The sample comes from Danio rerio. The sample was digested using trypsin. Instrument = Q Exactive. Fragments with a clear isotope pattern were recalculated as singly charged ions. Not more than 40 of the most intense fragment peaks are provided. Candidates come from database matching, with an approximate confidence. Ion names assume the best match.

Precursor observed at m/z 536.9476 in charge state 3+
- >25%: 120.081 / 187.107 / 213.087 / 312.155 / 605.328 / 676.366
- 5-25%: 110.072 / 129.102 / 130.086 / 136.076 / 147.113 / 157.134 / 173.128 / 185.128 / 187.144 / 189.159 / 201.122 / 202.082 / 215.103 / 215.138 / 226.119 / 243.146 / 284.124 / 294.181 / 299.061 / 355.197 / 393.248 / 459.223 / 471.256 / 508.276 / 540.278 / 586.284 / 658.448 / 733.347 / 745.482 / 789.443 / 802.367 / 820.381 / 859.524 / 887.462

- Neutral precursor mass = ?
  In daltons, 1607.821, from (m/z − 1.00728) × 3.

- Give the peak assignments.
  147.113 -> y1 +K, 294.181 -> y2 +F, 393.248 -> y3 +V, 508.276 -> y4 +D, 605.328 -> y5 +P, 676.366 -> y6 +A, 789.443 -> y7 +L, 243.146 -> b2 +NK, 471.256 -> b4 +LD, 586.284 -> b5 +D, 733.347 -> b6 +F, 820.381 -> b7 +S, 129.102 -> y1-H2O, 130.086 -> y1-NH3, 226.119 -> b2-NH3, 802.367 -> b7-H2O, 157.134 -> int. LA-CO, 173.128 -> int. SL-CO, 185.128 -> int. LA, 187.107 -> int. DV-CO, 201.122 -> int. SL, 213.087 -> int. PD, 215.103 -> int. DV, 284.124 -> int. APD, 312.155 -> int. PDV, 459.223 -> int. PDVF, 120.081 -> F immonium

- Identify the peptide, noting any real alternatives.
  NKLDDFSLAPDVFK, probability 0.99

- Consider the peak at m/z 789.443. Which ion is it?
  The signal at m/z 789.443 is annotated y7: the last 7 residues (LAPDVFK), charge 1+.

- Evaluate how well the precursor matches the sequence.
  Error +0.9 ppm vs. calculated m/z 536.9471.

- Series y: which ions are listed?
  y1, y2, y3, y4, y5, y6 and y7.

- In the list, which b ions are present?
  b2, b4, b5, b6 and b7.